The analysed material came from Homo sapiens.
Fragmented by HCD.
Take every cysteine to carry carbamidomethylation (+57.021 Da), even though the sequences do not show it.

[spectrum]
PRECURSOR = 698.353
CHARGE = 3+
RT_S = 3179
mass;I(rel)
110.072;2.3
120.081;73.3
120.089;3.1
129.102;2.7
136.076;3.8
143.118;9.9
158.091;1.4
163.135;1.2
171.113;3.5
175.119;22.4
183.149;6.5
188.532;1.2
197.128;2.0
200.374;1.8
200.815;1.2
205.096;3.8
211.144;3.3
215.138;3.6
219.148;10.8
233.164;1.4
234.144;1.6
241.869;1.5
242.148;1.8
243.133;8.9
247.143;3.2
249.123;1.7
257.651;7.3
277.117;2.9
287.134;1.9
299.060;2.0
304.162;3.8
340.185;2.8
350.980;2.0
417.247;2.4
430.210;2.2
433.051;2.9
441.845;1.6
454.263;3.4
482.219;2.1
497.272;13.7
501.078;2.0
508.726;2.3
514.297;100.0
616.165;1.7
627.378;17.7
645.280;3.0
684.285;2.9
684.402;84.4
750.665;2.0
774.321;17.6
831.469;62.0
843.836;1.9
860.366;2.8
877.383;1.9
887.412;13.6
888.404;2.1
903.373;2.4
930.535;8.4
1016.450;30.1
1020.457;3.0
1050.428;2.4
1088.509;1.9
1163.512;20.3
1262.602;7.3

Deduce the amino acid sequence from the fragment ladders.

The precursor sits at m/z 698.353 with charge 3+, so the neutral mass is 2092.037 Da.

y-ion series, C-terminus onward, starting at 19.018 (water plus a proton):
y1 175.119: +156.101 = R
y2 304.162: +129.043 = E
y3 417.247: +113.085 = L/I
y4 514.297: +97.050 = P
y5 627.378: +113.081 = L/I
y6 684.402: +57.024 = G
y7 831.469: +147.067 = F
y8 930.535: +99.066 = V
Difference between MH+ and the last y ion: 1162.51 = a gap (residues unknown)

b series (read from the N-terminus; start 1.007, a proton):
b? 482.219: +481.212 = a gap (residues unknown)
b? 645.280: +163.061 = Y
b? 774.321: +129.041 = E
b? 887.412: +113.091 = L/I
b? 1016.450: +129.038 = E
b? 1163.512: +147.062 = F

Putting the steps together: {481.212}YELEFVFGLPLER. This is not a full sequence. L stands for leucine or isoleucine, which have the same mass.

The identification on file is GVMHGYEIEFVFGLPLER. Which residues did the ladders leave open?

481.212: GVMHG, 481.211 by calculation
Its calculated mass is 2092.045 Da, and the precursor gives 2092.037.

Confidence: 99%
Explained peaks: imm(H) = 110.072 | imm(F) = 120.081 | a2 = 129.102 | imm(Y) = 136.076 | GL-CO internal = 143.118 | y1-NH3 = 158.091 | GL internal = 171.113 | y1 = 175.119 | LP-CO internal = 183.149 | FG internal = 205.096 | LP internal = 211.144 | EI-CO internal = 215.138 | FV-CO internal = 219.148 | EI internal = 243.133 | FV internal = 247.143 | EF-CO internal = 249.123 | y4 2+ = 257.651 | EF internal = 277.117 | y2-NH3 = 287.134 | y2 = 304.162 | PLE internal = 340.185 | y3 = 417.247 | b5 = 482.219 | y4-NH3 = 497.272 | b9 2+ = 508.726 | y4 = 514.297 | y5 = 627.378 | b6 = 645.280 | y6 = 684.402 | b7 = 774.321 | y7 = 831.469 | b8 = 887.412 | y8 = 930.535 | b9 = 1016.450 | b10 = 1163.512 | b11 = 1262.602